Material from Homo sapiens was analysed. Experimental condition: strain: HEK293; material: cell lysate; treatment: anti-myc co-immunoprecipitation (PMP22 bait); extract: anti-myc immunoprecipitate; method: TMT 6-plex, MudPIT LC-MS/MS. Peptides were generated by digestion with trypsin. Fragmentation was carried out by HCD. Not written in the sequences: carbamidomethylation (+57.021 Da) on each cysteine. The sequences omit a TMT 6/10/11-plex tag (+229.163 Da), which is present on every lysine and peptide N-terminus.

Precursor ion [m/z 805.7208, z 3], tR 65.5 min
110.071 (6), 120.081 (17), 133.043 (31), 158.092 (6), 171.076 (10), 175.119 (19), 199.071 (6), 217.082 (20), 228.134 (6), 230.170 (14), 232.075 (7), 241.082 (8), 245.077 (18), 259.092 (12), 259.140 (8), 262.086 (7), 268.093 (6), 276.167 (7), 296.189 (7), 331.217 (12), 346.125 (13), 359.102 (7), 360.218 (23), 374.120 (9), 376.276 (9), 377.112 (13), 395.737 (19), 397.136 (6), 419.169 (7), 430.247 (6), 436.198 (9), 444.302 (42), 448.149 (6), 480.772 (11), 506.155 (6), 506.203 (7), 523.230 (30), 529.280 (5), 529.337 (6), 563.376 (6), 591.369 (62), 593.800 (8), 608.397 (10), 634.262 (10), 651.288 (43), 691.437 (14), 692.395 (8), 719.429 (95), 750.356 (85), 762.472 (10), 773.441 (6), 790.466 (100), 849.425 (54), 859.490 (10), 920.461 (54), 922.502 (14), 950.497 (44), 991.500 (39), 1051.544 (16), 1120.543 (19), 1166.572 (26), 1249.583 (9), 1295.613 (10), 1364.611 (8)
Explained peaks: 175.119 [y1] | 276.167 [y2] | 436.198 [y3] | 523.230 [y4] | 651.288 [y5] | 750.356 [y6] | 849.425 [y7] | 920.461 [y8] | 991.500 [y9] | 1120.543 [y10] | 1249.583 [y11] | 1364.611 [y12] | 331.217 [b1] | 444.302 [b2] | 591.369 [b3] | 719.429 [b4] | 790.466 [b5] | 950.497 [b6] | 1051.544 [b7] | 1166.572 [b8] | 1295.613 [b9] | 158.092 [y1-NH3] | 259.140 [y2-NH3] | 419.169 [y3-NH3] | 506.203 [y4-NH3] | 634.262 [y5-NH3] | 773.441 [b5-NH3] | 563.376 [a3] | 691.437 [a4] | 762.472 [a5] | 922.502 [a6] | 199.071 [internal TD-H2O] | 217.082 [internal TD] | 228.134 [internal VQ] | 232.075 [internal AC] | 241.082 [internal EE-H2O] | 245.077 [internal DE] | 259.092 [internal EE] | 262.086 [internal CT] | 346.125 [internal TDE] | 359.102 [internal CTD-H2O] | 374.120 [internal DEE] | 377.112 [internal CTD] | 448.149 [internal ACTD] | 506.155 [internal CTDE] | 120.081 [immonium F] | 133.043 [immonium C(cam)] | 230.170 [intact tag]
Hits: {"TLFQACTDEEAAVVQSCTR": 0.99}
Mods: only the fixed ones; Calculated monoisotopic mass: 2414.1409 Da; Precursor mass error: -0.1 ppm; Backbone bonds with an ion: 18 of 18; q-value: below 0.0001; Organism: Homo sapiens